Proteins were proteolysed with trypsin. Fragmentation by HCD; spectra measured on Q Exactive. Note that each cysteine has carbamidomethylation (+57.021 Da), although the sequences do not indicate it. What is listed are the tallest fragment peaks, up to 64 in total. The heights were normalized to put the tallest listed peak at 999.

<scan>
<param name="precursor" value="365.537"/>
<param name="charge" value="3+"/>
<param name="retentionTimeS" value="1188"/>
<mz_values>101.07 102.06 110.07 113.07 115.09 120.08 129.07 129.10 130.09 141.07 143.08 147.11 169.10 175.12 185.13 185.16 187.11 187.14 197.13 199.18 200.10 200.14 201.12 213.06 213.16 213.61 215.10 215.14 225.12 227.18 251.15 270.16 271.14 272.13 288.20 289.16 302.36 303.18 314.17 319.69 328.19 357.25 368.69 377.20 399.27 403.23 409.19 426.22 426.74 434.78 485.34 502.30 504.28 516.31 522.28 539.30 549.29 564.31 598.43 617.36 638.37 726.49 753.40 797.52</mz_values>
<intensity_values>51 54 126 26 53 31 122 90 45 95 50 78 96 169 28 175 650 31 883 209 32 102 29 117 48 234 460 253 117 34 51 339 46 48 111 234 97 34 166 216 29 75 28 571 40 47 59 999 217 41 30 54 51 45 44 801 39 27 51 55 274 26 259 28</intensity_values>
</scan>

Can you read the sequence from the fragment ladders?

Neutral mass 1093.589 Da (precursor m/z 365.537, 3+).

y ladder as read from the C-terminus, with water plus a proton (19.018) as the base:
y1 175.12: +156.10 = R
y2 289.16: +114.04 = N
y3 426.22: +137.06 = H
y4 539.30: +113.08 = L/I
y5 638.37: +99.07 = V
y6 753.40: +115.03 = D
Gap from the last y ion to MH+: 341.20 = an open gap

From these steps alone: [341.20]DVLHNR. L is written for L/I.

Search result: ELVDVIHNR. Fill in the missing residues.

ELV weighs 341.195, for the gap of 341.20.
The peptide's calculated mass is 1093.588 Da.

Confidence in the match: 99%
What each peak is:
426.22,y3
539.30,y4
187.11,int. VD-CO
377.20,y6++
215.10,int. VD
270.16,y4++
638.37,y5
753.40,y6
215.14,a2
213.61,y3++
289.16,y2
426.74,y7++
319.69,y5++
185.16,int. LV-CO
175.12,y1
314.17,int. VDV
110.07,immonium H
225.12,b2-H2O
409.19,y3-NH3
102.06,a1
251.15,int. IH
213.16,int. LV
272.13,y2-NH3
522.28,y4-NH3
328.19,int. LVD
368.69,y6-NH3++
Likely co-fragmented peptide: LIAAQIKPIK, 3+, precursor 365.58. Ions: y1 147.11, b2 227.18, y3 357.25, y4 485.34, y5 598.43, y6 726.49, y7 797.52